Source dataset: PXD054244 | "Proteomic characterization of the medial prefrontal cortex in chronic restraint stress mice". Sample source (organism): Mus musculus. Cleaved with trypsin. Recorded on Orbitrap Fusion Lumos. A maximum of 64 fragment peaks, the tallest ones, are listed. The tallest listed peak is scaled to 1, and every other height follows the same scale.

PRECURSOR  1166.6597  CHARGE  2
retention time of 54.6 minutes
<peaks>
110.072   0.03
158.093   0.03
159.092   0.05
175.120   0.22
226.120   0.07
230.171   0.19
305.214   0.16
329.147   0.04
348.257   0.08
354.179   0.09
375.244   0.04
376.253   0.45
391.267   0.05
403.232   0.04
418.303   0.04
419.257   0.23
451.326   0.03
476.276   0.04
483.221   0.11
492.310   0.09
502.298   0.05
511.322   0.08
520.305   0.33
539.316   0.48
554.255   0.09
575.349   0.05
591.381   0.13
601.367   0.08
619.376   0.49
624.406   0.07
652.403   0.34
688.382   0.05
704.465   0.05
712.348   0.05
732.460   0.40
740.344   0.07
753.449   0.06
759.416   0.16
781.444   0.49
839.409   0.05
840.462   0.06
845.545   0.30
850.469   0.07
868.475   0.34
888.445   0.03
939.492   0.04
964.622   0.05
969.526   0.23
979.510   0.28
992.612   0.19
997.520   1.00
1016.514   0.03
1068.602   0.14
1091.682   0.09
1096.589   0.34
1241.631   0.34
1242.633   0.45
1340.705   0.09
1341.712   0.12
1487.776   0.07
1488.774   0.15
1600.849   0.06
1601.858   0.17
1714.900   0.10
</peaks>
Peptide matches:
- [TMTpro]-NTVILFVPQQEAWVVER [99%]
Modifications: a TMTpro tag on the N-terminus | Chemical formula: C102[13C]7H171N25[15N]2O29 | Precursor mass error: +5.9 ppm | Bond coverage: 13 of 16 | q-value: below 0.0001 | Taxon: Mus musculus | Neutral mass: 2331.305 Da | Order not shown by the fragments: P8-Q9, Q10-E11, V15-E16
Ion assignments: y1 +R = 175.120; y3 +VE = 403.232; y4 +V = 502.298; y5 +W = 688.382; y6 +A = 759.416; y8 +QE = 1016.514; y10 +PQ = 1241.631; y11 +V = 1340.705; y12 +F = 1487.776; y13 +L = 1600.849; b1 +[TMTpro]-N = 419.257; b2 +T = 520.305; b3 +V = 619.376; b4 +I = 732.460; b5 +L = 845.545; b6 +F = 992.612; b7 +V = 1091.682; y1-17 = 158.093; b3-18 = 601.367; a1 = 391.267; a2 = 492.310; a3 = 591.381; a4 = 704.465; a6 = 964.622; internal QEA = 329.147; internal PQQ = 354.179; internal PQQE = 483.221; internal PQQEA = 554.255; internal PQQEAW = 740.344; immonium W = 159.092; tag ion = 305.214; y10+i = 1242.633; y11+i = 1341.712